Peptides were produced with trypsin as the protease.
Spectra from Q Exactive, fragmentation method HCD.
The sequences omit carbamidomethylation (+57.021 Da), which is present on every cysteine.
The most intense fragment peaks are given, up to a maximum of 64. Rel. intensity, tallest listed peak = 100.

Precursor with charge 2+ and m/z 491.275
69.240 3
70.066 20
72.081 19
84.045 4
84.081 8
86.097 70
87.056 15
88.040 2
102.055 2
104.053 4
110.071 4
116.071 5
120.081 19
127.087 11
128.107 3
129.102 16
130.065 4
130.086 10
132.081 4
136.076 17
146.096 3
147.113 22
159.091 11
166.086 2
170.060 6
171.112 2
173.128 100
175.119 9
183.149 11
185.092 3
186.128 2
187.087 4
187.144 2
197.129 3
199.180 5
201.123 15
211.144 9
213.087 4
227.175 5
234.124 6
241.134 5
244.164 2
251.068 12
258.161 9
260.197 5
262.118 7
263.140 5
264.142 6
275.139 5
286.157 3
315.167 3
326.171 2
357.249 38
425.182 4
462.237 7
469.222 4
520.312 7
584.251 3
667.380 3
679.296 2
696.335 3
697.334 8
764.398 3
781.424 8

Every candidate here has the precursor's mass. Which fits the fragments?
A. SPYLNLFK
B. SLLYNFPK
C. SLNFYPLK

It's C: SLNFYPLK.

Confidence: high, 98%
Interpreted peaks: Imm-P = 70.07, Imm-K-17 = 84.08, Imm-L/I = 86.10, Imm-N = 87.06, Imm-F = 120.08, y1-18 = 129.10, y1-17 = 130.09, Imm-Y = 136.08, y1 = 147.11, a2 = 173.13, int(PL-28) = 183.15, b2 = 201.12, int(PL) = 211.14, int(NF-28) = 234.12, y2 = 260.20, int(NF) = 262.12, b3 = 315.17, y3 = 357.25, int(NFY) = 425.18, b4 = 462.24, y4 = 520.31, y5 = 667.38, y6-17 = 764.40, y6 = 781.42